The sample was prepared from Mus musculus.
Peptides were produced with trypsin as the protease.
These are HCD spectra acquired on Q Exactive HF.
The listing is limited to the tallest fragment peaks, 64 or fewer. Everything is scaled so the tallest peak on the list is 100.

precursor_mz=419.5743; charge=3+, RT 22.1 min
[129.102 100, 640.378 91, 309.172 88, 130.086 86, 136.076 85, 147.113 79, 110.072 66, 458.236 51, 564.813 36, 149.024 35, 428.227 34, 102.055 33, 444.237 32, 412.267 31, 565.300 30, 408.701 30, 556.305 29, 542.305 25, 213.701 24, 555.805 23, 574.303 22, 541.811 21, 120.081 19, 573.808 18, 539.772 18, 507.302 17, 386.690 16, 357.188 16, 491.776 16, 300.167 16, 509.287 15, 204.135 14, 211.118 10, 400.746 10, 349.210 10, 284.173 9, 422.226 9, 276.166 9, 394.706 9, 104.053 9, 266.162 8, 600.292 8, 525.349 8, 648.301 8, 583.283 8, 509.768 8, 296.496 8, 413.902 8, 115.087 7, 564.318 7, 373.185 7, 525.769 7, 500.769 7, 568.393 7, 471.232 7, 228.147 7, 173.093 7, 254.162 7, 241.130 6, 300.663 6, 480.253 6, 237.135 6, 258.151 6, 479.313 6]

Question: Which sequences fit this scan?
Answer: ARLALDERGQK [high]

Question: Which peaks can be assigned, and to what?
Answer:
102.055: Imm-E
129.102: y1-H2O+
130.086: y1-NH3+
147.113: y1+
211.118: b2-NH3+
228.147: b2+
300.167: y5-H2O++
309.172: y5++
412.267: b4+
413.902: precursor-NH3+++
471.232: int. ERGQ
491.776: b9++
525.349: b5+
555.805: b10++
556.305: b10++ 13C
640.378: b6+

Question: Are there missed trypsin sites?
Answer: No cut occurred after R2 and R8, so the count is 2.

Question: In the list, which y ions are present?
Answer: y1 and y5.